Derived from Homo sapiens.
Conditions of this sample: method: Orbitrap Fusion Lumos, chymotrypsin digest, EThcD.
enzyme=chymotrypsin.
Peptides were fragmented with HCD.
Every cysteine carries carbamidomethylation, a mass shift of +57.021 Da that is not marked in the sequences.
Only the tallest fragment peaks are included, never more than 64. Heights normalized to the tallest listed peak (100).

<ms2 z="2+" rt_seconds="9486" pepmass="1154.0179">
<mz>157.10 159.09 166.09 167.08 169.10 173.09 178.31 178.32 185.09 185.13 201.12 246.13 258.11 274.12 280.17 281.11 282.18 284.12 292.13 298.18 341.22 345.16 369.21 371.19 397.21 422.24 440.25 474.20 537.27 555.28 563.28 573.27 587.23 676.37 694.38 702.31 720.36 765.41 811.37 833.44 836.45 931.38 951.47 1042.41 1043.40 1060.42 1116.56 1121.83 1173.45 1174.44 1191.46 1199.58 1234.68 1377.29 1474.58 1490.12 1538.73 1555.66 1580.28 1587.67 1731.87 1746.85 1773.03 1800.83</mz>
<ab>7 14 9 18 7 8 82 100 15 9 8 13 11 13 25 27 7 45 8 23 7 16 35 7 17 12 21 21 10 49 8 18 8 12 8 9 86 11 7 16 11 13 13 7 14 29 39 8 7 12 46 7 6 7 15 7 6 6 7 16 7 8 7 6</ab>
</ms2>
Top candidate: CIAEVENDEMPADLPSLAADF
How sure: 99%
Formula: C98H151N23O37S2 | Theoretical neutral mass: 2306.0083 Da | Explained intensity: 58% | Bonds covered: 12 of 20 | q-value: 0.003 | Source protein: Albumin (ALB, P02768) | Residues: 313-333 | Organism: Homo sapiens | Peptide ends: one end was not made by the enzyme | Order taken from the database: C1-I2, N7-D8, P11-D13, P15-A19
Fragment annotation:
y7: 720.36
int. PSLAAD: 555.28
b10: 1191.46
int. PAD: 284.12
y11: 1116.56
int. PSLA: 369.21
b9: 1060.42
y2: 281.11
int. LPS-H2O: 280.17
int. LPS: 298.18
b4: 474.20
int. PSLAA: 440.25
b5: 573.27
int. PADL: 397.21
b3: 345.16
y8: 833.44
b14: 1587.67
b13: 1474.58
b9-NH3: 1043.40
a2: 246.13
b2: 274.12
b8: 931.38
b10-NH3: 1174.44
int. AAD: 258.11
b6: 702.31
y1: 166.09
b9-H2O: 1042.41
int. LAAD: 371.19
b10-H2O: 1173.45